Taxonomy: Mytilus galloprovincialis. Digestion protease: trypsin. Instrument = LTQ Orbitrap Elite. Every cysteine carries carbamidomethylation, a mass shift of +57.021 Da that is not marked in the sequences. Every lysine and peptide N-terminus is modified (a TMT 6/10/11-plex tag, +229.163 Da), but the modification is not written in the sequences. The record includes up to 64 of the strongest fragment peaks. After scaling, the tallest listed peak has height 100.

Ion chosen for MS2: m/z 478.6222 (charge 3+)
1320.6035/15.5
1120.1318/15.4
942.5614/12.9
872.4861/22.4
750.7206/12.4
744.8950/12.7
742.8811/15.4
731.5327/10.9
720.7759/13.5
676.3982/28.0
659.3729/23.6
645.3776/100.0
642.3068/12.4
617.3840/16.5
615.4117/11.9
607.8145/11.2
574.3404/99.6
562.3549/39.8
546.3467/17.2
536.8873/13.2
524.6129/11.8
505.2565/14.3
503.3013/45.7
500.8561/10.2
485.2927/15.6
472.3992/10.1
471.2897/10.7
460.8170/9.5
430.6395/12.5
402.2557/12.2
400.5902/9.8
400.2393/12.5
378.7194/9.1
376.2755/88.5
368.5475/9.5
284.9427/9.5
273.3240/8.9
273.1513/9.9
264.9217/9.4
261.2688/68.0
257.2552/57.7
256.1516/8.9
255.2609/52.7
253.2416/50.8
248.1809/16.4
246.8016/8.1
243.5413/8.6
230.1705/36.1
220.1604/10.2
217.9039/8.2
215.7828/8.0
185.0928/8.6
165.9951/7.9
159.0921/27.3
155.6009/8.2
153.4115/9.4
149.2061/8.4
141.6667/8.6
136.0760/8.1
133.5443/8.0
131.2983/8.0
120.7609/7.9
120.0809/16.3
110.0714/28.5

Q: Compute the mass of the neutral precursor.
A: 1432.845 Da, obtained as 3 × (m/z − 1.00728).

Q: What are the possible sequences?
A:
- ATTAALNWK | very strong

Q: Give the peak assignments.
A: 159.0921 is imm(W), 230.1705 is tag ion, 376.2755 is y1, 402.2557 is b2, 485.2927 is b3-H2O, 503.3013 is b3, 546.3467 is a4, 562.3549 is y2, 574.3404 is b4, 617.3840 is a5, 645.3776 is b5, 659.3729 is y3-NH3, 676.3982 is y3

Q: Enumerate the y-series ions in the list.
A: y1, y2 and y3.